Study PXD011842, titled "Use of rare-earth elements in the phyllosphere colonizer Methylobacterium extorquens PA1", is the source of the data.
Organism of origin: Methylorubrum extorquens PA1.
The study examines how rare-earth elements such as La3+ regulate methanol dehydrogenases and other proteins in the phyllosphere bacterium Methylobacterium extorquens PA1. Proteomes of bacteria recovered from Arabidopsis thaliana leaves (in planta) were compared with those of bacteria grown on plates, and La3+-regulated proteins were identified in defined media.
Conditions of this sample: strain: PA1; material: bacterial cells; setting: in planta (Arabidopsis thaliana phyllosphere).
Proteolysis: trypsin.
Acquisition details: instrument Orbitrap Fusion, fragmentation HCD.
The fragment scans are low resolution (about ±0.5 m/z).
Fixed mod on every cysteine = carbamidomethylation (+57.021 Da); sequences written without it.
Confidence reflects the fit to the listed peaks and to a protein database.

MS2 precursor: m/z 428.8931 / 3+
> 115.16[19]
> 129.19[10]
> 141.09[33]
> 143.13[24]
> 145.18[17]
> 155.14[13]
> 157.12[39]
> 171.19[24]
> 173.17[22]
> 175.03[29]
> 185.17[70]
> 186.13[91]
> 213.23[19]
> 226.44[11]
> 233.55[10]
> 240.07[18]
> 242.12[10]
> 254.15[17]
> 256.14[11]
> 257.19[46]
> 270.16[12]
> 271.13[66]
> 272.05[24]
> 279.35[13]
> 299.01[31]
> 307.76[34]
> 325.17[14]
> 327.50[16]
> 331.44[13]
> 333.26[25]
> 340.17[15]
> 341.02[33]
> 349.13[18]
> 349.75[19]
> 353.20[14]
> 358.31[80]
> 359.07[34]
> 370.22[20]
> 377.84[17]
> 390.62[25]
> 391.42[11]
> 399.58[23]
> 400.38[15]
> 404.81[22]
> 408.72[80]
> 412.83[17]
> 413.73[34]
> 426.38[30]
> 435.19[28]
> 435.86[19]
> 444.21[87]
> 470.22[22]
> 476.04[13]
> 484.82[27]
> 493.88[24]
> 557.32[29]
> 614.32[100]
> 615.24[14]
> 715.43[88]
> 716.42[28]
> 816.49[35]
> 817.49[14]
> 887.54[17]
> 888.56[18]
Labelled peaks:
  175.03 y1
  333.26 y3
  470.22 y4
  557.32 y5
  279.35 y5++
  614.32 y6
  307.76 y6++
  715.43 y7
  358.31 y7++
  816.49 y8
  887.54 y9
  444.21 y9++
  493.88 y10++
  115.16 b2
  186.13 b3
  157.12 y1-H2O
  615.24 y6 iso1
  716.42 y7 iso1
  817.49 y8 iso1
Proposed peptides:
- GGALVATTGSHTGR - 0.99
Elemental formula: C52H89N19O19; Monoisotopic mass: 1283.6582 Da; Precursor error: -0.6 ppm; Cleavages seen: 11 of 13; Source protein: Phosphoenolpyruvate carboxykinase (ATP) (pckA, A9W382); Residues: 48-61; Taxon: Methylorubrum extorquens; Residues whose order the peaks leave open: T12-G13